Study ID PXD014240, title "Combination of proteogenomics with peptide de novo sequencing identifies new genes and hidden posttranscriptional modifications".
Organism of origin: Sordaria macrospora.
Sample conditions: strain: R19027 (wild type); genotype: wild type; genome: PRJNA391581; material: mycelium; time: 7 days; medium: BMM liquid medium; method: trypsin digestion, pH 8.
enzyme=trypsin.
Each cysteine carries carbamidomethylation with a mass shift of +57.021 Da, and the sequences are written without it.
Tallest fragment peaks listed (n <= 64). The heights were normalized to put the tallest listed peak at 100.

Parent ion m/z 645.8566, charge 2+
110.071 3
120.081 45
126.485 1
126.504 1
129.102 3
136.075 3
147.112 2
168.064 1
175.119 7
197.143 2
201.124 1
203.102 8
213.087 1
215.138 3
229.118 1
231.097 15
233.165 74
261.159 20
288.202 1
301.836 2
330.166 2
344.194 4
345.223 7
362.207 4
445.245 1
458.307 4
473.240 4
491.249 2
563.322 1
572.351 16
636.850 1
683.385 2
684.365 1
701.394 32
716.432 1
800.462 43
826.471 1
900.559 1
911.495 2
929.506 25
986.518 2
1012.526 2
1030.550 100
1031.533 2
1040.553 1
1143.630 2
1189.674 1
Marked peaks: y1 +R = 175.119, y2 +L = 288.202, y3 +G = 345.223, y4 +L = 458.307, y5 +N = 572.351, y6 +E = 701.394, y7 +V = 800.462, y8 +E = 929.506, y9 +T = 1030.550, y10 +I = 1143.630, b2 +FI = 261.159, b3 +T = 362.207, b4 +E = 491.249, y6-H2O = 683.385, y6-NH3 = 684.365, y8-H2O = 911.495, b3-H2O = 344.194, b4-H2O = 473.240, a2 = 233.165, precursor-H2O 2+ = 636.850, internal EV-CO = 201.124, internal TE-CO = 203.102, internal TE-H2O = 213.087, internal IT = 215.138, internal EV = 229.118, internal TE = 231.097, internal TEV = 330.166, imm. F = 120.081
Suggested sequence: FITEVENLGLR
Confidence: firm, 99%
Competing matches: nothing close
PTMs: none
Formula: C58H95N15O18
Mass error: +0.5 ppm
Explained intensity: 93%
Cleavages seen: 10 of 10
Source protein: GB1/RHD3-type G domain-containing protein (SEY1, A0A8S8ZF01)
Position in protein: 251-261
Organism: Sordaria macrospora
Precursor neutral mass: 1289.699 Da
Order not shown by the fragments: none